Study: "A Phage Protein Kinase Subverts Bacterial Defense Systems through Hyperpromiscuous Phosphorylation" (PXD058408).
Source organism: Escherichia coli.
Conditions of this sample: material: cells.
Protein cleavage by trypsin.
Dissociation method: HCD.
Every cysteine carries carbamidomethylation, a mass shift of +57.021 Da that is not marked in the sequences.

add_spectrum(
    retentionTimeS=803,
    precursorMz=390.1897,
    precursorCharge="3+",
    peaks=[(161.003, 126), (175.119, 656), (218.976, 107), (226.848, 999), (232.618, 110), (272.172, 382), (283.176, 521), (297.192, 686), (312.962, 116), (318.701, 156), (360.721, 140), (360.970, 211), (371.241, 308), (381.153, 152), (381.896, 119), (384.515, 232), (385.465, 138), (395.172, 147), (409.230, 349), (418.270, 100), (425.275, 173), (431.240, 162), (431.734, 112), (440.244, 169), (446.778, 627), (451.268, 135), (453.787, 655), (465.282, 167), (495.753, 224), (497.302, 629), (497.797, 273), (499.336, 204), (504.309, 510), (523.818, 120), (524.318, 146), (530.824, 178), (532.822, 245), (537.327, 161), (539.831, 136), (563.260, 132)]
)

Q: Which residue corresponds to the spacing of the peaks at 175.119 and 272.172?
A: Between the peaks lies a gap of 97.053, matching proline (P), for which the residue mass is 97.053.

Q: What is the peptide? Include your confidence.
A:
- CEENHKVPR [99%]

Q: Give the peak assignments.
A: 175.119 y1+ +R | 272.172 y2+ +P | 371.241 y3+ +V | 499.336 y4+ +K | 318.701 y5++ +H | 440.244 y7++ +EN | 431.240 y7-H2O++ | 431.734 y7-NH3++ | 384.515 p-NH3+++ | 381.153 int(ENH)

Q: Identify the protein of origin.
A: Putative NAD(P)H nitroreductase YdjA (ydjA, P0ACY2), residues 96 to 104.

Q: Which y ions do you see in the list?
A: y1, y2, y3, y4, y5 and y7.

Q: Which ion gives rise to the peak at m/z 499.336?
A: For m/z 499.336, the assignment is y4+: the last 4 residues (KVPR), charge 1+.

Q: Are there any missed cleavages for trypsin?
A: The count is 1, after K6.